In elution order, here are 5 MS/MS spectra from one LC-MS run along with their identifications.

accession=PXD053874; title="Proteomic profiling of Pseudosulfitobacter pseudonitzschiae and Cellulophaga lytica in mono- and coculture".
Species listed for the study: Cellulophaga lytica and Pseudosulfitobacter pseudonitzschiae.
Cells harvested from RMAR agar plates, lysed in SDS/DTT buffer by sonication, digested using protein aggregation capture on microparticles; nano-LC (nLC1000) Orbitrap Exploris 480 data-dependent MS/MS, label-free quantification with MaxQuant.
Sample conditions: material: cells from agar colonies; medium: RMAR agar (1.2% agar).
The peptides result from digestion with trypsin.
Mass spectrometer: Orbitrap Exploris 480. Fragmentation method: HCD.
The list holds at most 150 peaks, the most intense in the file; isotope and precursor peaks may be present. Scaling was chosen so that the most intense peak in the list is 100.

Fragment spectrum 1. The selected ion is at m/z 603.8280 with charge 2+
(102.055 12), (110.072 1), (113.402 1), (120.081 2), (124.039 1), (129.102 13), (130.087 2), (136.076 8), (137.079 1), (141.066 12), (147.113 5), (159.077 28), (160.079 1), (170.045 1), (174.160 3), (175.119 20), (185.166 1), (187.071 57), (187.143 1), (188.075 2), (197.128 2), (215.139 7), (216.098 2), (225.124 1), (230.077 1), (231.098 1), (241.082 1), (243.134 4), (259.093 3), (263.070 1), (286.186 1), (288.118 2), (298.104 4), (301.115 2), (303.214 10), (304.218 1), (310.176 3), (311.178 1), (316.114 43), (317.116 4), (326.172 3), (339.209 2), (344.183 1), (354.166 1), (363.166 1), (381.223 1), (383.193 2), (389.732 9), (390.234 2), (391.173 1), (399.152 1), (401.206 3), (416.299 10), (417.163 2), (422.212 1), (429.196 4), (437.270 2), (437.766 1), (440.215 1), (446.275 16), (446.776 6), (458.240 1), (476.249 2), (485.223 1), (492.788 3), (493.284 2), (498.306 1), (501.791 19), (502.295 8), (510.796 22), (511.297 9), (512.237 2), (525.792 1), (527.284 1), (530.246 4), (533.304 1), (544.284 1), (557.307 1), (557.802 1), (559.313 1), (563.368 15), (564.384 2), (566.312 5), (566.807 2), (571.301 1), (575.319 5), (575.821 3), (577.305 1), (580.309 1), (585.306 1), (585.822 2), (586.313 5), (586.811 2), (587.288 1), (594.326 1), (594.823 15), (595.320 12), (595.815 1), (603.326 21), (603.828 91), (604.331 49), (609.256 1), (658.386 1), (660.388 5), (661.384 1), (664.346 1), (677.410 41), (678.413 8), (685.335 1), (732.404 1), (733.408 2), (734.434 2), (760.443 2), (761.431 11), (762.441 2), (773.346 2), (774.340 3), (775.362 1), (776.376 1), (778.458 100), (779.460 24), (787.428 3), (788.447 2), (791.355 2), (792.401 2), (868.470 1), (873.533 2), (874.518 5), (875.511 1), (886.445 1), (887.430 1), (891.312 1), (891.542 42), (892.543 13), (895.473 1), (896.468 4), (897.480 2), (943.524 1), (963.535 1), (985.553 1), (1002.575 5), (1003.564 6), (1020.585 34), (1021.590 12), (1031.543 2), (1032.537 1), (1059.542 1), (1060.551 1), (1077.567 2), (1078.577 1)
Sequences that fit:
1. GEELTNFIKR (confidence 0.99)
Theoretical neutral mass: 1205.6404 Da | Neutral mass: 1205.641 Da | Residues whose order the peaks leave open: none
Fragment assignments:
| m/z | ion |
|---|---|
| 102.06 | immonium E |
| 120.08 | immonium F |
| 159.08 | a(2) |
| 160.08 | a(2) 13C |
| 175.12 | y(1) |
| 187.07 | b(2) |
| 187.14 | internal-LT-28 |
| 188.08 | b(2) 13C |
| 197.13 | internal-LT-18 |
| 215.14 | internal-LT |
| 216.10 | internal-TN |
| 225.12 | internal-EL-18 |
| 231.10 | internal-EE-28 |
| 241.08 | internal-EE-18 |
| 243.13 | internal-EL |
| 259.09 | internal-EE |
| 286.19 | y(2)-17 |
| 288.12 | a(3) |
| 298.10 | b(3)-18 |
| 303.21 | y(2) |
| 304.22 | y(2) 13C |
| 316.11 | b(3) |
| 317.12 | b(3) 13C |
| 326.17 | internal-ELT-18 |
| 339.21 | y(5)(2+) |
| 344.18 | internal-ELT |
| 363.17 | internal-TNF |
| 381.22 | y(6)-17(2+) |
| 389.73 | y(6)(2+) |
| 390.23 | y(6)(2+) 13C |
| 401.21 | a(4) |
| 416.30 | y(3) |
| 429.20 | b(4) |
| 437.27 | y(7)-18(2+) |
| 437.77 | y(7)-17(2+) |
| 446.28 | y(7)(2+) |
| 446.78 | y(7)(2+) 13C |
| 476.25 | internal-LTNF |
| 501.79 | y(8)-18(2+) |
| 502.30 | y(8)-18(2+) 13C |
| 510.80 | y(8)(2+) |
| 511.30 | y(8)(2+) 13C |
| 512.24 | b(5)-18 |
| 530.25 | b(5) |
| 563.37 | y(4) |
| 566.31 | y(9)-18(2+) |
| 575.32 | y(9)(2+) |
| 575.82 | y(9)(2+) 13C |
| 594.82 | prec-18(2+) |
| 595.32 | prec-18(2+) 13C |
| 603.83 | prec(2+) |
| 604.33 | prec(2+) 13C |
| 660.39 | y(5)-17 |
| 677.41 | y(5) |
| 678.41 | y(5) 13C |
| 760.44 | y(6)-18 |
| 761.43 | y(6)-17 |
| 762.44 | y(6)-17 13C |
| 773.35 | b(7)-18 |
| 778.46 | y(6) |
| 779.46 | y(6) 13C |
| 791.36 | b(7) |
| 873.53 | y(7)-18 |
| 874.52 | y(7)-17 |
| 891.54 | y(7) |
| 892.54 | y(7) 13C |
| 1002.58 | y(8)-18 |
| 1003.56 | y(8)-17 |
| 1020.59 | y(8) |
| 1021.59 | y(8) 13C |

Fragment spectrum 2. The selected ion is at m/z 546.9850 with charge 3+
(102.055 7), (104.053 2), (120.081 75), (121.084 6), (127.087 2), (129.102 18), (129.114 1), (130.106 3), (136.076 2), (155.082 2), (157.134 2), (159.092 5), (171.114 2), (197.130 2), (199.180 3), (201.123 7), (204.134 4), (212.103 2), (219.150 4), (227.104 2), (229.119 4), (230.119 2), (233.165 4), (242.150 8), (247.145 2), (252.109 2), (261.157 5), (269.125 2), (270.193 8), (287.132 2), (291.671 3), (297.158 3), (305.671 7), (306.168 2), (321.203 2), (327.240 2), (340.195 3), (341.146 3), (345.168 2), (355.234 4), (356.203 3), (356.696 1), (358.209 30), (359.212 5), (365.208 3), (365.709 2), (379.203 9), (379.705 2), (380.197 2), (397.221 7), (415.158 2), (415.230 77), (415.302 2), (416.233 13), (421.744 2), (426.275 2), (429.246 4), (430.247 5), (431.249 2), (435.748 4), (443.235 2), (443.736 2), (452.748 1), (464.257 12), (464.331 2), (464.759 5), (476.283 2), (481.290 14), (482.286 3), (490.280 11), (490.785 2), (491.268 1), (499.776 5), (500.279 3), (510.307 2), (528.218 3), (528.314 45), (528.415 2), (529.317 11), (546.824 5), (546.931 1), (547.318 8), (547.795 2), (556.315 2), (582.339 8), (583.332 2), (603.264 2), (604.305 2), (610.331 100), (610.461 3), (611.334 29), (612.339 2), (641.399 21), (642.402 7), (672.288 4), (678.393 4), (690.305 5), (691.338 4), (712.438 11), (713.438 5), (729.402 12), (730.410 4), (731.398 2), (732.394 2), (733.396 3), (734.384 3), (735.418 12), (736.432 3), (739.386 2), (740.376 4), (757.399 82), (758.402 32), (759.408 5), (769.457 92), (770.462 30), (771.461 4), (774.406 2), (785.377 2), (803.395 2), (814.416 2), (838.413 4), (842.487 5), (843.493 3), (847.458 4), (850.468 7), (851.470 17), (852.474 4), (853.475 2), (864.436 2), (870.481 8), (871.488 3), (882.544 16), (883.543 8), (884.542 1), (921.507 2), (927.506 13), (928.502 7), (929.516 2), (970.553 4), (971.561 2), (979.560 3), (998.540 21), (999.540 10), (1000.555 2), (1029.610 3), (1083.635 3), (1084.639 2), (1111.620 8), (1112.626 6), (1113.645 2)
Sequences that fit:
1. RIPNEFIGALIGPGGK (confidence 0.99)
Theoretical neutral mass: 1637.9253 Da | Neutral mass: 1637.933 Da | Residues whose order the peaks leave open: R1-I2, P3-N4, G15-K16
Fragment assignments:
| m/z | ion |
|---|---|
| 102.06 | immonium E |
| 120.08 | immonium F |
| 121.08 | immonium F 13C |
| 127.09 | b(2)-17(2+) |
| 129.10 | y(1)-18 |
| 129.11 | a(1) |
| 130.11 | y(1)-18 13C |
| 155.08 | internal-GP |
| 171.11 | internal-IG |
| 204.13 | y(2) |
| 212.10 | internal-PN |
| 242.15 | internal-IGA |
| 261.16 | y(3) |
| 269.13 | internal-GPGG |
| 270.19 | b(2) |
| 297.16 | b(5)-17(2+) |
| 305.67 | b(5)(2+) |
| 321.20 | y(7)(2+) |
| 341.15 | internal-PNE |
| 355.23 | internal-IGAL |
| 358.21 | y(4) |
| 359.21 | y(4) 13C |
| 379.20 | b(6)(2+) |
| 379.71 | b(6)(2+) 13C |
| 415.23 | y(5) |
| 416.23 | y(5) 13C |
| 435.75 | b(7)(2+) |
| 464.26 | b(8)(2+) |
| 464.76 | b(8)(2+) 13C |
| 481.29 | b(4) |
| 491.27 | b(9)-17(2+) |
| 499.78 | b(9)(2+) |
| 500.28 | b(9)(2+) 13C |
| 528.31 | y(6) |
| 529.32 | y(6) 13C |
| 556.32 | b(10)(2+) |
| 582.34 | a(5) |
| 610.33 | b(5) |
| 611.33 | b(5) 13C |
| 612.34 | b(5) 13C2 |
| 641.40 | y(7) |
| 642.40 | y(7) 13C |
| 712.44 | y(8) |
| 713.44 | y(8) 13C |
| 729.40 | a(6) |
| 730.41 | a(6) 13C |
| 739.39 | b(6)-18 |
| 740.38 | b(6)-17 |
| 757.40 | b(6) |
| 758.40 | b(6) 13C |
| 759.41 | b(6) 13C2 |
| 769.46 | y(9) |
| 770.46 | y(9) 13C |
| 771.46 | y(9) 13C2 |
| 842.49 | a(7) |
| 843.49 | a(7) 13C |
| 870.48 | b(7) |
| 871.49 | b(7) 13C |
| 882.54 | y(10) |
| 883.54 | y(10) 13C |
| 884.54 | y(10) 13C2 |
| 927.51 | b(8) |
| 928.50 | b(8) 13C |
| 970.55 | a(9) |
| 971.56 | a(9) 13C |
| 998.54 | b(9) |
| 999.54 | b(9) 13C |
| 1029.61 | y(11) |
| 1083.64 | a(10) |
| 1084.64 | a(10) 13C |
| 1111.62 | b(10) |
| 1112.63 | b(10) 13C |

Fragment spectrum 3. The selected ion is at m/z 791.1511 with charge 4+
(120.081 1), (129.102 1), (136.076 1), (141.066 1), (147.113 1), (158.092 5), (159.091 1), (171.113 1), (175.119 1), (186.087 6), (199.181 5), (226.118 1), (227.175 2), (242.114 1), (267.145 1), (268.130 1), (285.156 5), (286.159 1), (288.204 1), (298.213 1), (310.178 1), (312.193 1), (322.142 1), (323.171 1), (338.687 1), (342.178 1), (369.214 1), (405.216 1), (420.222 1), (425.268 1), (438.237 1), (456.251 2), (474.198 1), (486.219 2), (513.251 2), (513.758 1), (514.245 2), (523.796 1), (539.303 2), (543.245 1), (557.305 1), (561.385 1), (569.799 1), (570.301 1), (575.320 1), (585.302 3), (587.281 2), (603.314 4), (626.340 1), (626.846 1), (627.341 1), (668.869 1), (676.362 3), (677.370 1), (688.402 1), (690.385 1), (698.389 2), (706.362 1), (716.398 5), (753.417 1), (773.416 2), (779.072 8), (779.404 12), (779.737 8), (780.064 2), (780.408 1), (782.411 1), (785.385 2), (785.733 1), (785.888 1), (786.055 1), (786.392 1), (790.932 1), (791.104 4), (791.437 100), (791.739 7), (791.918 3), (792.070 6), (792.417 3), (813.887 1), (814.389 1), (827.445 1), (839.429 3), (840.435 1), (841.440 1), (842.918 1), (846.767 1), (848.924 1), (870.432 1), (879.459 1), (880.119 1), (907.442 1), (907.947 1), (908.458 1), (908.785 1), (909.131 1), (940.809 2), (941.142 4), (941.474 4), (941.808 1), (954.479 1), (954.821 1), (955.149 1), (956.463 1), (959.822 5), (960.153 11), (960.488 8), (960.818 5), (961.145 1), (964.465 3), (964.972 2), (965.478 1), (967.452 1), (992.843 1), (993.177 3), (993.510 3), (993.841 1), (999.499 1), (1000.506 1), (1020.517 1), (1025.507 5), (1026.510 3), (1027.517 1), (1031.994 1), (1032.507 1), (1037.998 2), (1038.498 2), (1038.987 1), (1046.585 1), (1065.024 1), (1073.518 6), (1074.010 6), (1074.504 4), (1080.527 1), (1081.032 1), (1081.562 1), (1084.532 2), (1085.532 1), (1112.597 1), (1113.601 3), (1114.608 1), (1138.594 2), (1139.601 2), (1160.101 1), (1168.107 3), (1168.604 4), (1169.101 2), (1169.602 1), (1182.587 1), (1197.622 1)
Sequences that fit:
1. NAVGPSVSDPRSGEIIESDIIWYHNHLR (confidence 0.99)
Theoretical neutral mass: 3160.5690 Da | Neutral mass: 3160.575 Da | Residues whose order the peaks leave open: N1-A2, P5-S6, V7-D9, P10-R11, S12-D19
Fragment assignments:
| m/z | ion |
|---|---|
| 136.08 | immonium Y |
| 158.09 | a(2) |
| 159.09 | immonium W |
| 175.12 | y(1) |
| 186.09 | b(2) |
| 242.11 | internal-GPS |
| 267.15 | b(3)-18 |
| 268.13 | b(3)-17 |
| 285.16 | b(3) |
| 286.16 | b(3) 13C |
| 288.20 | y(2) |
| 338.69 | y(5)(2+) |
| 342.18 | b(4) |
| 420.22 | y(6)(2+) |
| 425.27 | y(3) |
| 486.22 | internal-PSVSD |
| 513.25 | y(7)(2+) |
| 539.30 | y(4) |
| 569.80 | y(8)(2+) |
| 570.30 | y(8)(2+) 13C |
| 626.34 | y(9)(2+) |
| 626.85 | y(9)(2+) 13C |
| 676.36 | y(5) |
| 677.37 | y(5) 13C |
| 779.07 | y(19)(3+) |
| 779.40 | y(19)(3+) 13C |
| 779.74 | y(19)(3+) 13C2 |
| 780.06 | y(19)(3+) 13C3 |
| 839.43 | y(6) |
| 840.44 | y(6) 13C |
| 841.44 | y(6) 13C2 |
| 879.46 | y(22)(3+) |
| 940.81 | y(24)(3+) |
| 941.14 | y(24)(3+) 13C |
| 941.47 | y(24)(3+) 13C2 |
| 941.81 | y(24)(3+) 13C3 |
| 959.82 | y(25)(3+) |
| 960.15 | y(25)(3+) 13C |
| 960.49 | y(25)(3+) 13C2 |
| 960.82 | y(25)(3+) 13C3 |
| 992.84 | y(26)(3+) |
| 993.18 | y(26)(3+) 13C |
| 993.51 | y(26)(3+) 13C2 |
| 993.84 | y(26)(3+) 13C3 |
| 1025.51 | y(7) |
| 1026.51 | y(7) 13C |
| 1027.52 | y(7) 13C2 |
| 1032.51 | y(17)-18(2+) |
| 1080.53 | b(11) |
| 1138.59 | y(8) |
| 1139.60 | y(8) 13C |
| 1168.11 | y(19)(2+) |
| 1168.60 | y(19)(2+) 13C |
| 1169.10 | y(19)(2+) 13C2 |
| 1169.60 | y(19)(2+) 13C3 |

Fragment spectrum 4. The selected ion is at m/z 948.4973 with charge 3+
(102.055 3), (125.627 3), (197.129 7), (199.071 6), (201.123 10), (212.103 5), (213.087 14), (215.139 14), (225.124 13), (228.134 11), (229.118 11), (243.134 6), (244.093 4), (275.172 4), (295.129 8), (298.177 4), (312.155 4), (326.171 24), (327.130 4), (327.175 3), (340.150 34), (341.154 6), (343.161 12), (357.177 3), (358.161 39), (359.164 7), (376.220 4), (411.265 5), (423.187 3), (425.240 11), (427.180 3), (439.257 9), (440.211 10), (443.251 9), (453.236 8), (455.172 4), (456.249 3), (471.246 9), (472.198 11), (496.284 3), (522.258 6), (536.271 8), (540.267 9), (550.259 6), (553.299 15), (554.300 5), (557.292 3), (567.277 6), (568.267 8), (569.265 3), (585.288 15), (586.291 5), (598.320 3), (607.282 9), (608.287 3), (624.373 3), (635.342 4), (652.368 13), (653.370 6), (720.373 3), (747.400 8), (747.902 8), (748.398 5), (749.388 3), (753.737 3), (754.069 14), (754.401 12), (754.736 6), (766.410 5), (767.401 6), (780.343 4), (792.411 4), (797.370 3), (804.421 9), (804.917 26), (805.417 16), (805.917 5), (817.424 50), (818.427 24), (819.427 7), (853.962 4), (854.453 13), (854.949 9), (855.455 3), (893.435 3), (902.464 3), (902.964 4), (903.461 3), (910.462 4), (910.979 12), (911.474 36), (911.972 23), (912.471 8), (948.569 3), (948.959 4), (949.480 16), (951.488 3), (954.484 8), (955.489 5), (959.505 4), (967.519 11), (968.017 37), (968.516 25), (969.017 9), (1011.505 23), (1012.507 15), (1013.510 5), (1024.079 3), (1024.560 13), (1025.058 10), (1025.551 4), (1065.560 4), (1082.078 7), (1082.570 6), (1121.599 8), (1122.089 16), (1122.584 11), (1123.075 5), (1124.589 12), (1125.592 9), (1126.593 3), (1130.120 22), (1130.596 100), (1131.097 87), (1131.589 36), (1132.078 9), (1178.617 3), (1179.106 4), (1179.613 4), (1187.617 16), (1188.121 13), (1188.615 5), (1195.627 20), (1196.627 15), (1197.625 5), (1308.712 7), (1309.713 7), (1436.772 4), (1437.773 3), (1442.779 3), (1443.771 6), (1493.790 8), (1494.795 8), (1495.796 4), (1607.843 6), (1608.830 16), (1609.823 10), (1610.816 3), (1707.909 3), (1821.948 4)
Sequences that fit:
1. ELDLNPDIINVNGGAIALGHPLGC[+71.0371]TGAK (confidence 0.90)
Neutral mass: 2842.470 Da
Fragment assignments:
| m/z | ion |
|---|---|
| 102.06 | a(1) |
| 201.12 | y(2)-17 |
| 212.10 | internal-NP |
| 213.09 | internal-PD |
| 215.14 | a(2) |
| 225.12 | b(2)-18 |
| 228.13 | internal-LN |
| 229.12 | internal-LD |
| 243.13 | b(2) |
| 275.17 | y(3) |
| 326.17 | internal-PDI |
| 327.13 | internal-NPD |
| 327.18 | internal-PDI 13C |
| 340.15 | b(3)-18 |
| 341.15 | b(3)-18 13C |
| 343.16 | internal-DLN |
| 358.16 | b(3) |
| 359.16 | b(3) 13C |
| 376.22 | y(4) |
| 439.26 | internal-PDII |
| 443.25 | a(4) |
| 453.24 | b(4)-18 |
| 456.25 | internal-LDLN |
| 471.25 | b(4) |
| 553.30 | internal-PDIIN |
| 554.30 | internal-PDIIN 13C |
| 557.29 | a(5) |
| 567.28 | b(5)-18 |
| 568.27 | b(5)-17 |
| 569.27 | b(5)-17 13C |
| 585.29 | b(5) |
| 586.29 | b(5) 13C |
| 598.32 | y(12)(2+) |
| 607.28 | y(6) |
| 608.29 | y(6) 13C |
| 652.37 | internal-PDIINV |
| 653.37 | internal-PDIINV 13C |
| 720.37 | y(7) |
| 747.40 | y(16)(2+) |
| 747.90 | y(16)(2+) 13C |
| 748.40 | y(16)(2+) 13C2 |
| 780.34 | b(7)-17 |
| 797.37 | b(7) |
| 804.42 | y(17)(2+) |
| 817.42 | y(8) |
| 818.43 | y(8) 13C |
| 819.43 | y(8) 13C2 |
| 853.96 | y(18)(2+) |
| 893.44 | b(8)-17 |
| 902.46 | y(19)-17(2+) |
| 902.96 | y(19)-17(2+) 13C |
| 903.46 | y(19)-17(2+) 13C2 |
| 910.98 | y(19)(2+) |
| 954.48 | y(9) |
| 955.49 | y(9) 13C |
| 967.52 | y(20)(2+) |
| 1011.51 | y(10) |
| 1012.51 | y(10) 13C |
| 1013.51 | y(10) 13C2 |
| 1124.59 | y(11) |
| 1125.59 | y(11) 13C |
| 1126.59 | y(11) 13C2 |
| 1195.63 | y(12) |
| 1196.63 | y(12) 13C |
| 1197.63 | y(12) 13C2 |
| 1308.71 | y(13) |
| 1309.71 | y(13) 13C |
| 1436.77 | y(15) |
| 1437.77 | y(15) 13C |
| 1493.79 | y(16) |
| 1494.80 | y(16) 13C |
| 1495.80 | y(16) 13C2 |
| 1607.84 | y(17) |

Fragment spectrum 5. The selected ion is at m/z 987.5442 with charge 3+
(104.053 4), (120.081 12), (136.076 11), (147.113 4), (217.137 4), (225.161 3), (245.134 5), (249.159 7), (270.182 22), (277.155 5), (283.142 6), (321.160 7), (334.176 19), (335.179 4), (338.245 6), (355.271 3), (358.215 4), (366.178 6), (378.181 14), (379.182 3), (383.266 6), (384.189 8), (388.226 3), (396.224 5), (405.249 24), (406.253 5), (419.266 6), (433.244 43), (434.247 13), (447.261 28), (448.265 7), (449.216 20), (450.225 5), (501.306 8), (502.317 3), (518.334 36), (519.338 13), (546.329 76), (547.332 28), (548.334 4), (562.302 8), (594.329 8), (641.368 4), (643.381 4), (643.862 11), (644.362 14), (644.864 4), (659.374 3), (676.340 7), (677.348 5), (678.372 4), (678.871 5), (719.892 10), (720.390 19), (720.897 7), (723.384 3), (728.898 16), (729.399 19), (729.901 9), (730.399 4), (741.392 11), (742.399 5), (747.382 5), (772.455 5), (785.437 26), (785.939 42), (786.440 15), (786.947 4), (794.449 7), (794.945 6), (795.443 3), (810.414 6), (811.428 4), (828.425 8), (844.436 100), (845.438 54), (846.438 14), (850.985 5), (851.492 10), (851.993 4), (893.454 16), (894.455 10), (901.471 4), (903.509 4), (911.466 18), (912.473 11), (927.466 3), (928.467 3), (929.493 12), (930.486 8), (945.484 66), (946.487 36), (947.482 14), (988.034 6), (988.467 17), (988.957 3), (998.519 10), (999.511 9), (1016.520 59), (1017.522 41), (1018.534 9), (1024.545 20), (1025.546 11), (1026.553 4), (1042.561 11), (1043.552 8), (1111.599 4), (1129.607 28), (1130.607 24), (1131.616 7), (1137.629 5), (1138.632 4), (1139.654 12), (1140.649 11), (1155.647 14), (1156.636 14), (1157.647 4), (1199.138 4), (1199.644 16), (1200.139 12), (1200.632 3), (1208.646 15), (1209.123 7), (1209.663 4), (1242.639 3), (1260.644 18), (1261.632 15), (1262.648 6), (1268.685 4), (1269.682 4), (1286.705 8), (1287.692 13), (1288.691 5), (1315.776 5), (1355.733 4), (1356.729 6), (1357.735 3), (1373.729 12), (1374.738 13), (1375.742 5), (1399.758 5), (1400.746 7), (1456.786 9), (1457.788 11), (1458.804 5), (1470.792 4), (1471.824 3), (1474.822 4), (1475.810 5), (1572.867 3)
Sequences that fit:
1. VGLYIPGGTAPLFSTILMLATPANIAGC[+71.0371]K (confidence 0.90)
Neutral mass: 2959.611 Da
Fragment assignments:
| m/z | ion |
|---|---|
| 104.05 | immonium M |
| 120.08 | immonium F |
| 136.08 | immonium Y |
| 147.11 | y(1) |
| 217.14 | internal-LM-28 |
| 245.13 | internal-LM |
| 249.16 | internal-LY-28 |
| 270.18 | b(3) |
| 277.16 | internal-LY |
| 283.14 | internal-PAN |
| 321.16 | y(2) |
| 334.18 | internal-GLY |
| 335.18 | internal-GLY 13C |
| 358.22 | internal-PLF |
| 378.18 | y(3) |
| 379.18 | y(3) 13C |
| 384.19 | internal-TPAN |
| 396.22 | internal-PANI |
| 405.25 | a(4) |
| 406.25 | a(4) 13C |
| 433.24 | b(4) |
| 434.25 | b(4) 13C |
| 447.26 | internal-GLYI |
| 448.27 | internal-GLYI 13C |
| 449.22 | y(4) |
| 518.33 | a(5) |
| 519.34 | a(5) 13C |
| 546.33 | b(5) |
| 547.33 | b(5) 13C |
| 548.33 | b(5) 13C2 |
| 562.30 | y(5) |
| 643.38 | b(6) |
| 659.37 | internal-PLFSTI |
| 676.34 | y(6) |
| 677.35 | y(6) 13C |
| 747.38 | y(7) |
| 785.44 | y(15)-18(2+) |
| 785.94 | y(15)-18(2+) 13C |
| 786.44 | y(15)-18(2+) 13C2 |
| 786.95 | y(15)-18(2+) 13C3 |
| 844.44 | y(8) |
| 845.44 | y(8) 13C |
| 846.44 | y(8) 13C2 |
| 927.47 | y(9)-18 |
| 928.47 | y(9)-18 13C |
| 945.48 | y(9) |
| 946.49 | y(9) 13C |
| 947.48 | y(9) 13C2 |
| 998.52 | y(10)-18 |
| 1016.52 | y(10) |
| 1017.52 | y(10) 13C |
| 1018.53 | y(10) 13C2 |
| 1111.60 | y(11)-18 |
| 1129.61 | y(11) |
| 1130.61 | y(11) 13C |
| 1131.62 | y(11) 13C2 |
| 1139.65 | b(12) |
| 1140.65 | b(12) 13C |
| 1199.14 | y(24)-18(2+) |
| 1242.64 | y(12)-18 |
| 1260.64 | y(12) |
| 1286.71 | b(13) |
| 1355.73 | b(14)-18 |
| 1356.73 | b(14)-18 13C |
| 1357.74 | b(14)-18 13C2 |
| 1456.79 | b(15)-18 |
| 1457.79 | b(15)-18 13C |
| 1458.80 | b(15)-18 13C2 |